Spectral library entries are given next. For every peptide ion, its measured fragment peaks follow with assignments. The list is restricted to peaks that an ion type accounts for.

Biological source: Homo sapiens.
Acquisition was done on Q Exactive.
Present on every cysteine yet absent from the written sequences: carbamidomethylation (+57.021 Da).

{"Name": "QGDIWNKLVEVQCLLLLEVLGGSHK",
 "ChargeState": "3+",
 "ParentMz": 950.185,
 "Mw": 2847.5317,
 "MZ": [227.174,228.135,229.118,284.172,289.097,301.113,414.197,428.225,485.246,486.243,592.310,598.331,641.844,697.400,705.870,777.377,785.887,808.436,826.441,898.972,938.479,939.523,944.515,955.504,1037.546,1052.608,1165.696,1166.713,1183.606,1278.778,1282.677,1438.807],
 "I": [10,12,10,14,11,21,13,15,62,11,12,42,11,43,12,15,24,11,76,12,13,100,12,18,14,90,56,27,20,22,19,28],
 "ion": ["LL internal","VQ internal","DI internal","y_2","QC internal","b_3","b_4","y_4","y_5","y_5 iso1","b_10++","y_6","b_11++","y_7","b_12++","b_13-NH3++","b_13++","y_8-H2O","y_8","b_15++","b_8-NH3","y_9","prec-NH3+++","b_8","b_9-NH3","y_10","y_11","y_11 iso1","b_10","y_12","b_11","y_13"]}
Posterior probability: 0.99

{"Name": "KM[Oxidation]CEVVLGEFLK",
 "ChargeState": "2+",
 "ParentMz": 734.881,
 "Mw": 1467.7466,
 "MZ": [102.055,120.081,129.102,130.086,147.113,212.140,260.196,407.266,593.327,664.276,702.879,706.408,726.369,805.476,904.545,998.483,1062.488,1193.624,1194.608,1209.546,1276.641],
 "I": [16,51,78,20,51,17,25,16,26,10,100,18,17,15,12,11,13,28,13,10,11],
 "ion": ["immonium E","immonium F","y_1-H2O","y_1-NH3","y_1","b_2-CH4SO","y_2","y_3","y_5","b_5","prec-CH4SO++","y_6","prec-NH3++","y_7","y_8","b_9-CH4SO","b_9","y_10","y_10 iso1","b_10","y_11-CH4SO"]}
Posterior probability: 0.99

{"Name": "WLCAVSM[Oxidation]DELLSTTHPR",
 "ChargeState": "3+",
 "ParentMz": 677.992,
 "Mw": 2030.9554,
 "MZ": [159.091,173.128,175.119,201.123,232.074,255.148,272.174,300.171,331.143,350.100,406.225,409.230,460.200,510.278,611.322,630.308,698.358,701.832,811.439,834.901,866.902,924.532,1053.565,1168.601],
 "I": [46,37,24,41,27,41,100,24,28,10,13,12,11,15,26,11,99,26,53,11,26,22,13,13],
 "ion": ["immonium W","LS-CO internal","y_1","LS internal","CA internal","y_2-NH3","y_2","b_2","CAV internal","SM[Oxidation]D internal","y_7++","y_3","b_3","y_4","y_5","b_5","y_6","y_12++","y_7","y_15-CH4SO++","y_15++","y_8","y_9","y_10"]}
Posterior probability: 0.99

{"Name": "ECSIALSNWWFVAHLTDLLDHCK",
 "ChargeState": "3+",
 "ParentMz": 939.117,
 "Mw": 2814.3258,
 "MZ": [201.123,262.084,272.069,272.160,290.079,307.143,359.101,377.112,444.197,472.184,543.222,559.229,672.315,784.895,785.394,877.936,878.437,970.974,1001.477,1027.996,1071.514,1072.013,1114.547,1128.051,1163.570,1251.611,1263.630,1322.648,1421.712,1568.768,1754.856],
 "I": [15,17,45,23,56,31,93,40,94,63,51,21,16,17,49,14,23,24,35,22,63,100,37,60,92,46,35,53,33,36,20],
 "ion": ["SI internal","a_2","b_2-H2O","SIA internal","b_2","y_2","b_3-H2O","b_3","y_3","b_4-H2O","b_5-H2O","y_4","y_5","y_13++","y_6","y_14++","y_14++ iso1","y_15++","y_8","y_16++","y_17++","y_17++ iso1","y_9","y_18++","y_19++","y_10","y_21++","y_11","y_12","y_13","y_14"]}
Posterior probability: 0.99